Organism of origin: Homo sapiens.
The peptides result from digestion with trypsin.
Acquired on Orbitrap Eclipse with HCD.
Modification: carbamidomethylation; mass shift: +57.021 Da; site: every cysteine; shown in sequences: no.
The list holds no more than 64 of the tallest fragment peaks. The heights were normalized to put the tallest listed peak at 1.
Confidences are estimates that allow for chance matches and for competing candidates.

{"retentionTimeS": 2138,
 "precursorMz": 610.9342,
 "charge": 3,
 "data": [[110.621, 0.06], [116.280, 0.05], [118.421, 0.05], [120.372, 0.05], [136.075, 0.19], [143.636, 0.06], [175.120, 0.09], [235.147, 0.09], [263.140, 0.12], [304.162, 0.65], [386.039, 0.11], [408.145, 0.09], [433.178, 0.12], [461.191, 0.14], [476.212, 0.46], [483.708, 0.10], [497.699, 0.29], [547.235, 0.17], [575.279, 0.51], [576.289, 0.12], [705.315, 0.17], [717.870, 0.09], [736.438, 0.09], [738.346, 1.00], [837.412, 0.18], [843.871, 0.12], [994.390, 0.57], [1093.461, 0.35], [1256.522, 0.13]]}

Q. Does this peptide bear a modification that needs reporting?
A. The answer is no.

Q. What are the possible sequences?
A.
  SGCRPFCEVYVGDER (0.99)

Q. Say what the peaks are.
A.
| m/z | ion |
|---|---|
| 136.075 | immonium Y |
| 175.120 | y1 |
| 235.147 | internal-VY-CO |
| 263.140 | internal-VY |
| 304.162 | y2 |
| 433.178 | b7^2 |
| 461.191 | b4 |
| 476.212 | y4 |
| 497.699 | b8^2 |
| 547.235 | b9^2 |
| 575.279 | y5 |
| 705.315 | b6 |
| 738.346 | y6 |
| 837.412 | y7 |
| 843.871 | y13^2 |
| 994.390 | b8 |
| 1093.461 | b9 |
| 1256.522 | b10 |